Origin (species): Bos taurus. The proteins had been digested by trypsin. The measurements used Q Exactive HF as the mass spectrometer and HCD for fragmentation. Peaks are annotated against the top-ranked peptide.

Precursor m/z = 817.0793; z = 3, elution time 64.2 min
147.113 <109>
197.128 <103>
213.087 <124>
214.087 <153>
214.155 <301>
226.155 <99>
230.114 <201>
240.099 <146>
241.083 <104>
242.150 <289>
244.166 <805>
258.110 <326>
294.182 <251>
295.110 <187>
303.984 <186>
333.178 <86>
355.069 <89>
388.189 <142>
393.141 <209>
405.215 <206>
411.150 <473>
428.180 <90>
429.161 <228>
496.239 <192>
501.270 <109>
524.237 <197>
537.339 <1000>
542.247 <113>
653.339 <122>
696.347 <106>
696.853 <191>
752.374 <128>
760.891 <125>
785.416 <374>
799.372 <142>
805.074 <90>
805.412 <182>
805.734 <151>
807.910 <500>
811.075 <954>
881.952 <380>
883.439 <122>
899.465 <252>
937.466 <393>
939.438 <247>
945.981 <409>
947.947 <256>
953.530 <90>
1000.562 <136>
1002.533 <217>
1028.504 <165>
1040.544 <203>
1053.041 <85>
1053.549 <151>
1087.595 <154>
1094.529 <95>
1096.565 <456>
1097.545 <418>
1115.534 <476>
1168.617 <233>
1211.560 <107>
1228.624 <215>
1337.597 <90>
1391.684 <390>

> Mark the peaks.
147.11 → y1
197.13 → internal-PV
226.16 → y2-H2O
230.11 → a2
240.10 → b2-H2O
241.08 → b2-NH3
244.17 → y2
258.11 → b2
294.18 → internal-PPV
428.18 → b4-H2O
429.16 → b4-NH3
537.34 → y5
542.25 → b5-NH3
653.34 → y13++
696.85 → y14++
752.37 → y15-NH3++
760.89 → y15++
811.08 → precursor-H2O+++
881.95 → y17++
937.47 → y18-NH3++
945.98 → y18++
947.95 → b18-H2O++
953.53 → y9
1002.53 → y19++
1040.54 → y10
1053.04 → y20++
1053.55 → y20++ iso1
1094.53 → b21-H2O++
1096.57 → y21++
1168.62 → y12

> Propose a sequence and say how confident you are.
QESTLQEIQSHGASSSLEPPVPK (0.99)
Further peaks fit a co-eluting peptide: QIYLSENPEEIAAR [z=2] - b2 242.15, b3 405.22, y7 785.42, y9 1028.50, y10 1115.53, y11 1228.62, y12 1391.68